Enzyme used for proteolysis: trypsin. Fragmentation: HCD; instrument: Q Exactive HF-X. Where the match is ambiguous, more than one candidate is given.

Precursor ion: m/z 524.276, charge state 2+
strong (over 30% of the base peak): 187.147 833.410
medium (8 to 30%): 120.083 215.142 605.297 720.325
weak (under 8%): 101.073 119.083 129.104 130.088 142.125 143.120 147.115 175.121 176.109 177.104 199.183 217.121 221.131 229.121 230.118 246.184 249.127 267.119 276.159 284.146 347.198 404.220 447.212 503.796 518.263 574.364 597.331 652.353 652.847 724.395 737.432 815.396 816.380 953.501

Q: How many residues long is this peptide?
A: It contains 10 residues.

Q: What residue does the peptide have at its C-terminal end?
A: Lysine, K.

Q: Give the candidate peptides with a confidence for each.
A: TILDSNGAEK
ID confidence: 99%

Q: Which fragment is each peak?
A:
- 147.115: y1
- 276.159: y2
- 347.198: y3
- 404.220: y4
- 518.263: y5
- 605.297: y6
- 720.325: y7
- 833.410: y8
- 215.142: b2
- 129.104: y1-H2O
- 130.088: y1-NH3
- 815.396: y8-H2O
- 816.380: y8-NH3
- 187.147: a2
- 229.121: int(LD)